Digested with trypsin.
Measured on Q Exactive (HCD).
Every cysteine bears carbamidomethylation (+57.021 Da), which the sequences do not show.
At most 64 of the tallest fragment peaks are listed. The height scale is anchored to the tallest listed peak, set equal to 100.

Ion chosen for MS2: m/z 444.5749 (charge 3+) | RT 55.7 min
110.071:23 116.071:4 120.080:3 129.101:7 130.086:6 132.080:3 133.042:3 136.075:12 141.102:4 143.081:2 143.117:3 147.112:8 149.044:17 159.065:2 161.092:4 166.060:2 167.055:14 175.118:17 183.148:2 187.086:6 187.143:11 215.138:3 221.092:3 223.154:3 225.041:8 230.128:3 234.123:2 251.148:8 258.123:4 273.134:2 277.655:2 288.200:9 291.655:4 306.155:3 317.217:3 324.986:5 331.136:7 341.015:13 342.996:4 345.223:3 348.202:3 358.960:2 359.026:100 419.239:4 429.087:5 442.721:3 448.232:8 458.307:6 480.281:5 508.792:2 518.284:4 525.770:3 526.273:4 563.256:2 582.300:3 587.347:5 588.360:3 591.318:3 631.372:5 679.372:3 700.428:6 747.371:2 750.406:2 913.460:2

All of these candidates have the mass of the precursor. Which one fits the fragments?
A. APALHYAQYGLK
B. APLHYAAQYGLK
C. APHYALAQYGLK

B - APLHYAAQYGLK. In terms of matched b and y ions, the counts are 4 for A, 10 for B and 5 for C.

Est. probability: 99%
Peak identities: {"y1": 147.112, "y3": 317.217, "y4": 480.281, "y6": 679.372, "y7": 750.406, "y8": 913.460, "y9^2+": 525.770, "b4": 419.239, "b5": 582.300, "b5^2+": 291.655, "y1-H2O": 129.101, "y1-NH3": 130.086, "y5-NH3": 591.318, "a2": 141.102, "immonium H": 110.071, "immonium Y": 136.075}